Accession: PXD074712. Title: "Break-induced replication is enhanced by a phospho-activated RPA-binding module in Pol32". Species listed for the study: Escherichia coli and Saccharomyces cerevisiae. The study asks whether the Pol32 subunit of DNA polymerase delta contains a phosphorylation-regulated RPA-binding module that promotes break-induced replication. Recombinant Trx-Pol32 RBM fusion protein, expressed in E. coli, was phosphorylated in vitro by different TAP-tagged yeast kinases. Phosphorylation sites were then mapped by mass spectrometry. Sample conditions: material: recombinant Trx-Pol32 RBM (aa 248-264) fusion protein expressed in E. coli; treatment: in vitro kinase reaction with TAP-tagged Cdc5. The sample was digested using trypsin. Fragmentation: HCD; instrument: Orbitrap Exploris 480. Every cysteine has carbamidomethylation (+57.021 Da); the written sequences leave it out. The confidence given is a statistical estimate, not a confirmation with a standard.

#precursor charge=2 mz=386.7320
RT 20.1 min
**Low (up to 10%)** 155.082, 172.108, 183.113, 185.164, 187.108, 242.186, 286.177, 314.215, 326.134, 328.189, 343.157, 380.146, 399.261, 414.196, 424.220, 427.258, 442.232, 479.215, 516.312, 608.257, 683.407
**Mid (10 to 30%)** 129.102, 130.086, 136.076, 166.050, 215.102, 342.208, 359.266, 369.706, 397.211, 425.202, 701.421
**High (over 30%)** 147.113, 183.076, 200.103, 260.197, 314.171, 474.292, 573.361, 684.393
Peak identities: 147.113 is y1 | 260.197 is y2 | 359.266 is y3 | 474.292 is y4 | 573.361 is y5 | 701.421 is y6 | 200.103 is b2 | 414.196 is b4 | 129.102 is y1-H2O | 130.086 is y1-NH3 | 242.186 is y2-H2O | 683.407 is y6-H2O | 684.393 is y6-NH3 | 342.208 is y6-H2O++ | 183.076 is b2-NH3 | 172.108 is a2 | 187.108 is VD-CO internal | 215.102 is VD internal | 314.171 is VDV internal | 328.189 is DVI internal | 427.258 is VDVI internal | 442.232 is QVDV internal
Best hit: AQVDVIK (firm)
Modifications: none; Calculated mass: 771.4491 Da; Cleavages seen: 6 of 6; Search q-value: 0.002; From protein: Polyribonucleotide nucleotidyltransferase (pnp, Q8X9M3); Position in protein: 268-274; Neutral mass: 771.449 Da; Specificity: one end was not made by the enzyme